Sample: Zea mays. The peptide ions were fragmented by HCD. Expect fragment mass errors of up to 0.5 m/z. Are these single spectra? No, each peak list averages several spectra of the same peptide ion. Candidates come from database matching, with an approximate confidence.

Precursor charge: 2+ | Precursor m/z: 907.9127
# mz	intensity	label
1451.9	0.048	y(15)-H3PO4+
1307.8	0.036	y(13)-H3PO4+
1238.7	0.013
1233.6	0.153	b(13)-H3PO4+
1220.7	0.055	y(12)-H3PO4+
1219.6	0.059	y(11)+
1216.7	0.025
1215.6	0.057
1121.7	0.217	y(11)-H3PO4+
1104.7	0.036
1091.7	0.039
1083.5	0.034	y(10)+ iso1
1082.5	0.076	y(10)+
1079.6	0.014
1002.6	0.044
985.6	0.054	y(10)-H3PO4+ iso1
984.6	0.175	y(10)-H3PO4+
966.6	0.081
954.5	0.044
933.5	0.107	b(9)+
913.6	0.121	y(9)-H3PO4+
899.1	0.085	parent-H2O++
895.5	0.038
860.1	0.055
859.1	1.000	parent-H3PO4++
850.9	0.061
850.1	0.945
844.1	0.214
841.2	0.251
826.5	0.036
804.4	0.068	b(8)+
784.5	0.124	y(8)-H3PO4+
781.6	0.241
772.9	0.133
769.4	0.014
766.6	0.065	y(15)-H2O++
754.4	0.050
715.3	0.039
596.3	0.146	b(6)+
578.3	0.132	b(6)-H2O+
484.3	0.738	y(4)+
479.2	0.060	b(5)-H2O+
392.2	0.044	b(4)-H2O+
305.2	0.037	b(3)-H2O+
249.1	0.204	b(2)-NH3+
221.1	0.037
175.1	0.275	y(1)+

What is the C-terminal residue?
R (arginine).

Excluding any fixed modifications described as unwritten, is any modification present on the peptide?
Yes, this peptide carries phosphorylation on S13.

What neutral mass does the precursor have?
M = (m/z − 1.00728) × 2 = 1813.811 Da.

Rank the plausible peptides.
HQGSSVHAEGSSS[Phospho]PVIR
Posterior probability: 85%
Other possibilities: HQGSSVHAEGS[Phospho]SSPVIR 5%; HQGSSVHAEGSS[Phospho]SPVIR 5%
Positional isomers that this scan does not fully resolve.

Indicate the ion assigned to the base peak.
You are looking at parent-H3PO4++ at m/z 859.1, which corresponds to the whole peptide after loss of phosphoric acid.

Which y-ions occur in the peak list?
y1, y4, y10 and y11.

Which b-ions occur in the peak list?
b6, b8 and b9.